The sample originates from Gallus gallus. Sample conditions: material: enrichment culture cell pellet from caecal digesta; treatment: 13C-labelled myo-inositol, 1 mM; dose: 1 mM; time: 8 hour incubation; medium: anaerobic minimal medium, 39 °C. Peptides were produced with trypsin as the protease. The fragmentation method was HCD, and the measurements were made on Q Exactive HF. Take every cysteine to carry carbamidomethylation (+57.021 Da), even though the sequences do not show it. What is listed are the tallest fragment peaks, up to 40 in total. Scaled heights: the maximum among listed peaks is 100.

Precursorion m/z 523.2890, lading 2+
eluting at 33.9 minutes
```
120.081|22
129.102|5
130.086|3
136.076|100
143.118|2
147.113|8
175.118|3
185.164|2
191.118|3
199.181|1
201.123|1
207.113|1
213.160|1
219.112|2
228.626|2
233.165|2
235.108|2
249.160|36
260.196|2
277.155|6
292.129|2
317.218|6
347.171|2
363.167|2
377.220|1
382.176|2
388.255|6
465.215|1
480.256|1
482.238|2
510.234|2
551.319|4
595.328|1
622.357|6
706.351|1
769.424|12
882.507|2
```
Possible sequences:
#1 YLFAYAGIK (confidence 99%)
Mods: none; Chemical formula: C53H76N10O12; Calculated mass: 1044.5644 Da; Error: -0.9 ppm; Matched intensity: 90%; Backbone bonds with an ion: 8 of 8; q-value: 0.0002; Order not shown by the fragments: none
Matched peaks:
120.081  immonium F
129.102  y1-H2O
130.086  y1-NH3
136.076  immonium Y
147.113  y1
191.118  internal FA-CO
207.113  internal AY-CO
219.112  internal FA
235.108  internal AY
249.160  a2
260.196  y2
277.155  b2
292.129  internal YAG
317.218  y3
363.167  internal AYAG
382.176  internal FAY
388.255  y4
551.319  y5
622.357  y6
769.424  y7
882.507  y8